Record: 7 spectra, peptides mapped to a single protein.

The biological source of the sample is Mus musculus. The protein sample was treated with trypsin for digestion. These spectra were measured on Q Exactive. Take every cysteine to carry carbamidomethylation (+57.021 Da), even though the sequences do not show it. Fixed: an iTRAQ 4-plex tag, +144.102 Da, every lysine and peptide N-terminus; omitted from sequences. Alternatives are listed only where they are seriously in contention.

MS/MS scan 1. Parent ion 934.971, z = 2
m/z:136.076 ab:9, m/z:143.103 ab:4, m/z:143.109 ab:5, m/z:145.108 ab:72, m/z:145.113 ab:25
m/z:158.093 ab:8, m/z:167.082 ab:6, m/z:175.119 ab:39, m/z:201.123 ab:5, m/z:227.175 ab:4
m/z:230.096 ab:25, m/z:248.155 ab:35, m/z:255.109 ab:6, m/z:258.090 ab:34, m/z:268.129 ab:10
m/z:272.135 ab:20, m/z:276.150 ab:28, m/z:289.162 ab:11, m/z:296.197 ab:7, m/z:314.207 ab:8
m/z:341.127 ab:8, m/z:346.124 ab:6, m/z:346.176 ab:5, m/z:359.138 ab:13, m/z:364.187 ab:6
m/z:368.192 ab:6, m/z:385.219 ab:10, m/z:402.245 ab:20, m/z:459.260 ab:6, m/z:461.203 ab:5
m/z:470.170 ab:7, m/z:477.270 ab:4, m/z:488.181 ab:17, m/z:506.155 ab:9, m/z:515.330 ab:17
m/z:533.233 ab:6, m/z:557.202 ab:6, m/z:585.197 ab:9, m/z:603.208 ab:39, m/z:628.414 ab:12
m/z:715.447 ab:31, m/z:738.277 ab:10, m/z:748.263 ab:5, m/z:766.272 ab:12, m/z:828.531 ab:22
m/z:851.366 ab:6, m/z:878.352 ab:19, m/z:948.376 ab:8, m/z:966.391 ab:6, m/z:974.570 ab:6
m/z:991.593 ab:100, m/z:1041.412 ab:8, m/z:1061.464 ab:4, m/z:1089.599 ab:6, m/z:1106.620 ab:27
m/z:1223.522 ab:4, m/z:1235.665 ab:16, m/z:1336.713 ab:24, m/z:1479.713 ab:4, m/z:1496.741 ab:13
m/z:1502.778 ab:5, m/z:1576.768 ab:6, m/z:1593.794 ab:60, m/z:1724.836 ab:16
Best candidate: MPCTEDYLSLILNR - 99%
Matched peaks: 136.076 imm(Y), 145.108 cleaved tag, 158.093 y1-NH3, 175.119 y1, 201.123 internal LS, 227.175 internal LI, 230.096 internal PC-CO, 248.155 a1, 258.090 internal PC, 272.135 y2-NH3, 276.150 b1, 289.162 y2, 296.197 internal LSL-H2O, 314.207 internal LSL, 341.127 internal PCT-H2O, 346.124 internal TED, 346.176 internal YLS-H2O, 359.138 internal PCT, 364.187 internal YLS, 385.219 y3-NH3, 402.245 y3, 477.270 internal YLSL, 488.181 internal PCTE, 506.155 internal CTED, 515.330 y4, 533.233 b3, 603.208 internal PCTED, 628.414 y5, 715.447 y6, 766.272 internal PCTEDY, 828.531 y7, 878.352 b6, 974.570 y8-NH3, 991.593 y8, 1041.412 b7, 1089.599 y9-NH3, 1106.620 y9, 1223.522 b9-H2O, 1235.665 y10, 1336.713 y11, 1479.713 y12-NH3, 1496.741 y12, 1576.768 y13-NH3, 1593.794 y13

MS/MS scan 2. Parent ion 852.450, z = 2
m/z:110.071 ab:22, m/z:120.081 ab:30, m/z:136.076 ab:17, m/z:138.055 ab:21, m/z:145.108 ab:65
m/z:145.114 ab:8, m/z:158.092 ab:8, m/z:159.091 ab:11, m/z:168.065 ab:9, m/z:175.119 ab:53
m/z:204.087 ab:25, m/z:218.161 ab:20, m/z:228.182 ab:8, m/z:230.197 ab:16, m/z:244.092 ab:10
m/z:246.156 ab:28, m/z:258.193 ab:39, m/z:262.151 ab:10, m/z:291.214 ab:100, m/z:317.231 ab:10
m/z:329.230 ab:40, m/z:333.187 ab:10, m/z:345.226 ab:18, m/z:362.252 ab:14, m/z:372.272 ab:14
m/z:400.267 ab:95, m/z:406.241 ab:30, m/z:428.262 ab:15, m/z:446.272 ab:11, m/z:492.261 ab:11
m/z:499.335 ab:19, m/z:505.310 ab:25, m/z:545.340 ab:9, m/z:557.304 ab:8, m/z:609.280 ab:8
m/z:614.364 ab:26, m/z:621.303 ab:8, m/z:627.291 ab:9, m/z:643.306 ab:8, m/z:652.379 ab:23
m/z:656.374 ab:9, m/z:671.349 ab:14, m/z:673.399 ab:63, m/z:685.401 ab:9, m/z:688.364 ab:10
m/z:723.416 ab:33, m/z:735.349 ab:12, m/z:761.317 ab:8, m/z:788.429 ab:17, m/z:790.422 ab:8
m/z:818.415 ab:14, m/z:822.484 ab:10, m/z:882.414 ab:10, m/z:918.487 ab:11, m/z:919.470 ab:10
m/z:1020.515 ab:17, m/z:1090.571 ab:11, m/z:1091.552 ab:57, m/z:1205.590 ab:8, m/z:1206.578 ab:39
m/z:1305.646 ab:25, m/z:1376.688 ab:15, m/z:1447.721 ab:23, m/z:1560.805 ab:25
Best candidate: TVM[+15.9949]ENFVAFVDK - 99%
Matched peaks: 120.081 imm(F), 145.108 cleaved tag, 218.161 a1, 246.156 b1, 291.214 y1, 317.231 a2, 345.226 b2, 406.241 y2, 428.262 b3-CH4SO, 492.261 b3, 505.310 y3, 557.304 b4-CH4SO, 621.303 b4, 652.379 y4, 671.349 b5-CH4SO, 723.416 y5, 735.349 b5, 818.415 b6-CH4SO, 822.484 y6, 882.414 b6

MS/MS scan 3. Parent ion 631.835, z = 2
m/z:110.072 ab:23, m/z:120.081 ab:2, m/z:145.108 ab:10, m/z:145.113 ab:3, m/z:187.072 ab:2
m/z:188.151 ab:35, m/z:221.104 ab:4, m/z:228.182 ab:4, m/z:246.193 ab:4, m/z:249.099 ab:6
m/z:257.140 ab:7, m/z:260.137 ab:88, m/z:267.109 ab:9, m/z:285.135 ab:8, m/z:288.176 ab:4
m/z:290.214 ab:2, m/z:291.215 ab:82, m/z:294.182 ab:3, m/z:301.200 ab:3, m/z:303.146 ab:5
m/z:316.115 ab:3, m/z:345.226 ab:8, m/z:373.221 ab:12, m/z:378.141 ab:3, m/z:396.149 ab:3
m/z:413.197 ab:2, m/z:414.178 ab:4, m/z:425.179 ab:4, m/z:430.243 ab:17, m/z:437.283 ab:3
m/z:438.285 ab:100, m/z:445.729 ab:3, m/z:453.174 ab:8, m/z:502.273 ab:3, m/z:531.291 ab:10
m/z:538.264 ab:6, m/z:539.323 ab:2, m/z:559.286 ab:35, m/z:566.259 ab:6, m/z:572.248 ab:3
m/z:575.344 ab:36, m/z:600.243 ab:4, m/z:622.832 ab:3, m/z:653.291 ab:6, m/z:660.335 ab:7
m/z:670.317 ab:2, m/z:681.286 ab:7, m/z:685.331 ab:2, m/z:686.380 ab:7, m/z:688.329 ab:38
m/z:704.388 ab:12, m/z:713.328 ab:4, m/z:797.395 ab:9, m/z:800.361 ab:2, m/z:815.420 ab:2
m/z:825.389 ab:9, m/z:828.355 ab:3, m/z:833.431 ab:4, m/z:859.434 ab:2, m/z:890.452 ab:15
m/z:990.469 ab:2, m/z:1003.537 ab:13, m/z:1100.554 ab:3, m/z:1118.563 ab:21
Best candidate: DLGEEHFK - 99%
Matched peaks: 110.072 imm(H), 120.081 imm(F), 145.108 cleaved tag, 187.072 internal GE, 249.099 internal EH-H2O, 257.140 internal HF-CO, 260.137 b1, 267.109 internal EH, 285.135 internal HF, 291.215 y1, 316.115 internal GEE, 345.226 a2, 373.221 b2, 413.197 b6++, 414.178 internal EHF, 430.243 b3, 438.285 y2, 445.729 y6++, 453.174 internal GEEH, 502.273 y7++, 531.291 a4, 559.286 b4, 575.344 y3, 622.832 parent-H2O++, 660.335 a5, 670.317 b5-H2O, 686.380 y4-H2O, 688.329 b5, 704.388 y4, 797.395 a6, 815.420 y5-H2O, 825.389 b6, 833.431 y5, 890.452 y6, 1003.537 y7

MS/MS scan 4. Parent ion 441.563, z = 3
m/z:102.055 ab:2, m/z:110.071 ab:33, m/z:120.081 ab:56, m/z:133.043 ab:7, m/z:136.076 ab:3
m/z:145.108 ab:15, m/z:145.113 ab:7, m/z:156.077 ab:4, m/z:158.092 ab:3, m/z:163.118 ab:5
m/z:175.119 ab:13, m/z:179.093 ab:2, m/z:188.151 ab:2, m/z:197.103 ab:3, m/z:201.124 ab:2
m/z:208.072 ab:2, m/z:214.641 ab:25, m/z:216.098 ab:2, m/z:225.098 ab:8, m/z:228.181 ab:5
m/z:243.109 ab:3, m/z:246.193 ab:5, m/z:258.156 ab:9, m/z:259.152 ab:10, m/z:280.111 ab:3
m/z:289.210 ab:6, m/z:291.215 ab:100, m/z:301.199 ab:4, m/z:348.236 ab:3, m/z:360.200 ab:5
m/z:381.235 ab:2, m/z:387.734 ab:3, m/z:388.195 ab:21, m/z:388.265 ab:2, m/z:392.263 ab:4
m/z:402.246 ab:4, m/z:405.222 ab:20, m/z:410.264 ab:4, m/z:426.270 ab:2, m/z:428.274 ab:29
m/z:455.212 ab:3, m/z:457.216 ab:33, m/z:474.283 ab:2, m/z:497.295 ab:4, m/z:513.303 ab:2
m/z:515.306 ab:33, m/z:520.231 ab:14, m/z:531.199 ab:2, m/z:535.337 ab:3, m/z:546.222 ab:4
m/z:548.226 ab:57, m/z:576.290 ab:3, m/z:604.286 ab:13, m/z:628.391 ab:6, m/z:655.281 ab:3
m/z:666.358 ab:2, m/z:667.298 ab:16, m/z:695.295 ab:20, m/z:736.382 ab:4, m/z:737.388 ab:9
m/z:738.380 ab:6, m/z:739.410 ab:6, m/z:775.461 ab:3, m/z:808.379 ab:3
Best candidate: NECFLSHK - 99%
Matched peaks: 102.055 imm(E), 110.071 imm(H), 120.081 imm(F), 133.043 imm(C(cam)), 145.108 cleaved tag, 197.103 internal SH-CO, 201.124 internal LS, 214.641 y2++, 225.098 internal SH, 258.156 y3++, 259.152 b1, 291.215 y1, 360.200 a2, 388.195 b2, 410.264 y2-H2O, 428.274 y2, 497.295 y3-H2O, 515.306 y3, 520.231 a3, 531.199 b3-NH3, 548.226 b3, 628.391 y4, 667.298 a4, 695.295 b4, 775.461 y5, 808.379 b5

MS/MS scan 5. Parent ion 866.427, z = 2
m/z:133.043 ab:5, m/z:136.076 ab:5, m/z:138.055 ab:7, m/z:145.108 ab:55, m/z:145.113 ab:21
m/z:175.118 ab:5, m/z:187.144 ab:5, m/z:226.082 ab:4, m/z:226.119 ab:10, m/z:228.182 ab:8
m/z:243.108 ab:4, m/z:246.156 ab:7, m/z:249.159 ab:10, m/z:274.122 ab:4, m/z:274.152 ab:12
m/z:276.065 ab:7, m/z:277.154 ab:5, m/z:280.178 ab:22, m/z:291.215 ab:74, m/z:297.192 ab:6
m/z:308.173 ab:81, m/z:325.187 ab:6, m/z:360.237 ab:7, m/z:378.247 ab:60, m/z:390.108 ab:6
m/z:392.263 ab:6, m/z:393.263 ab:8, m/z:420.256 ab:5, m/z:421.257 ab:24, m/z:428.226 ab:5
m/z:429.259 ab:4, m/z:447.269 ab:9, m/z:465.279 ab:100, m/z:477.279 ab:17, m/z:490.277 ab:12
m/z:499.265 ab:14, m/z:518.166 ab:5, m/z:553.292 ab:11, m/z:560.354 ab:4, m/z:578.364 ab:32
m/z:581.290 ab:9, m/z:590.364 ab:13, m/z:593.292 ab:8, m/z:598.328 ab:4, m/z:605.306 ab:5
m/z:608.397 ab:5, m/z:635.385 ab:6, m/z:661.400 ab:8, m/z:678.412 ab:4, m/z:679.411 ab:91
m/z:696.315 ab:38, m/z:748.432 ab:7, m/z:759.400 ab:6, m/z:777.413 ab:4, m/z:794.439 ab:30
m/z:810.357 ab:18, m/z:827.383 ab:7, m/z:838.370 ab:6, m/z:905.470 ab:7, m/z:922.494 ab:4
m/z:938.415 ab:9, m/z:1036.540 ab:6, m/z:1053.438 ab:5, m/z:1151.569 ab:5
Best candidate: YICDNQDTISSK - 99%
Matched peaks: 133.043 imm(C(cam)), 136.076 imm(Y), 145.108 cleaved tag, 243.108 internal NQ, 274.122 internal IC, 276.065 internal CD, 280.178 a1, 291.215 y1, 308.173 b1, 360.237 y2-H2O, 378.247 y2, 390.108 internal CDN, 393.263 a2, 421.257 b2, 447.269 y3-H2O, 465.279 y3, 518.166 internal CDNQ, 553.292 a3, 560.354 y4-H2O, 578.364 y4, 581.290 b3, 661.400 y5-H2O, 679.411 y5, 696.315 b4, 777.413 y6-NH3, 794.439 y6, 810.357 b5, 905.470 y7-NH3, 922.494 y7, 938.415 b6, 1036.540 y8, 1053.438 b7, 1151.569 y9

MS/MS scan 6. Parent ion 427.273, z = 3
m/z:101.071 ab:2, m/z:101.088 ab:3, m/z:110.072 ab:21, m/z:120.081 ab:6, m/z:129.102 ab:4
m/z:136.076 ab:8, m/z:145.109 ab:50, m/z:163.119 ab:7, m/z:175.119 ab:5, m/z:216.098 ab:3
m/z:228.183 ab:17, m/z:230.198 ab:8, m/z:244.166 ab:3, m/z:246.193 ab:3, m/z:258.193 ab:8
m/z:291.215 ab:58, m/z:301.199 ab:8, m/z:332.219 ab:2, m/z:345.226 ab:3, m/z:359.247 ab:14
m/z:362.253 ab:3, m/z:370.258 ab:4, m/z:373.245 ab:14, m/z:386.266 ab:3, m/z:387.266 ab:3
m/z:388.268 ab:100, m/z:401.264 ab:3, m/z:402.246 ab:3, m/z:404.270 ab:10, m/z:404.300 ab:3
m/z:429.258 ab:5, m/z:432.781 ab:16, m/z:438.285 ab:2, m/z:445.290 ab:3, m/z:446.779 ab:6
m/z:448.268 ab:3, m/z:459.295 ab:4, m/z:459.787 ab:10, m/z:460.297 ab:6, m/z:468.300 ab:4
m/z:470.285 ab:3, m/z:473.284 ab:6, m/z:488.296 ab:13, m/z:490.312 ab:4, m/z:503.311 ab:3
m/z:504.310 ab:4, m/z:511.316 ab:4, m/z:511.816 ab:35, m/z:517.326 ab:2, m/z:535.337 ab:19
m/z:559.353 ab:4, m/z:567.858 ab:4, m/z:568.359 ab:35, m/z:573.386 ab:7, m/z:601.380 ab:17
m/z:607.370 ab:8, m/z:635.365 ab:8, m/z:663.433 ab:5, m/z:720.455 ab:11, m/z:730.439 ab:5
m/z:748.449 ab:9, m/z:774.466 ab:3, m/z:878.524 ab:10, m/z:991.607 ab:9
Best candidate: LSQKFPK - 99%
Matched peaks: 101.071 imm(Q), 120.081 imm(F), 145.109 cleaved tag, 216.098 internal SQ, 230.198 a1, 258.193 b1, 291.215 y1, 345.226 b2, 370.258 y2-H2O, 373.245 b4++, 388.268 y2, 401.264 internal QK, 404.270 y4++, 445.290 a3, 446.779 b5++, 459.787 y5-NH3++, 468.300 y5++, 470.285 internal SQK-H2O, 473.284 b3, 488.296 internal SQK, 511.816 y6++, 517.326 y3-H2O, 535.337 y3, 635.365 internal SQKF

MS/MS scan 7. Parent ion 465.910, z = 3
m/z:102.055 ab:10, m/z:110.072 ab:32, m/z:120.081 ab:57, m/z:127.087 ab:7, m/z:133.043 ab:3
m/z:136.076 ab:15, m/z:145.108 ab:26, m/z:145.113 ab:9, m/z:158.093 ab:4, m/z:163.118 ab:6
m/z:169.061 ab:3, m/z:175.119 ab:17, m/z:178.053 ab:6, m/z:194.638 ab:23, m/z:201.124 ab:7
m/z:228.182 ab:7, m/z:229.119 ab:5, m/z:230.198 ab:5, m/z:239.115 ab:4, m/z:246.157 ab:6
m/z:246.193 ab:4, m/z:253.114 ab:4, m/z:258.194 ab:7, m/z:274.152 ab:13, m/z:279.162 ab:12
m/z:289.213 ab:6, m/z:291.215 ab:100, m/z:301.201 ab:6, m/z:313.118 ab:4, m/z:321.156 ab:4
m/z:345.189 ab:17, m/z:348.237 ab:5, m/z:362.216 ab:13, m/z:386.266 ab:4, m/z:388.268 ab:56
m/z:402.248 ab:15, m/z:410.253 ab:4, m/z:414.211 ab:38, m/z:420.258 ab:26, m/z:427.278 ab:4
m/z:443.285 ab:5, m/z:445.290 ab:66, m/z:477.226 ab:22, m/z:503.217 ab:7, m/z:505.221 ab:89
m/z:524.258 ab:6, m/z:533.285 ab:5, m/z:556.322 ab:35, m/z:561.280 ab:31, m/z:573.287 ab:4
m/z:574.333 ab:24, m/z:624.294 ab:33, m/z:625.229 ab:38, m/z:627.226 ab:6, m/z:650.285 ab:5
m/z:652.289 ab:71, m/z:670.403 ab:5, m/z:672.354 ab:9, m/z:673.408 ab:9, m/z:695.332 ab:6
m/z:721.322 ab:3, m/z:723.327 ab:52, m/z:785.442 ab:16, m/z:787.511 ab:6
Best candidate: EACFAVEGPK - 99%
Matched peaks: 102.055 imm(E), 120.081 imm(F), 133.043 imm(C(cam)), 145.108 cleaved tag, 194.638 y2++, 201.124 internal VE-CO, 229.119 internal VE, 246.157 a1, 274.152 b1, 291.215 y1, 345.189 b2, 388.268 y2, 427.278 y3-H2O, 445.290 y3, 477.226 a3, 505.221 b3, 556.322 y4-H2O, 574.333 y4, 624.294 a4, 652.289 b4, 673.408 y5, 695.332 a5, 723.327 b5

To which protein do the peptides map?
Albumin (ALB, P02769, Bos taurus).

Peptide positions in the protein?
DLGEEHFK (37-44), NECFLSHK (123-130), LSQKFPK (242-248), YICDNQDTISSK (286-297), MPCTEDYLSLILNR (469-482), TVMENFVAFVDK (569-580), EACFAVEGPK (588-597).

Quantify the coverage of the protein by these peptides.
The protein has 607 residues and they cover 71 of them (12%).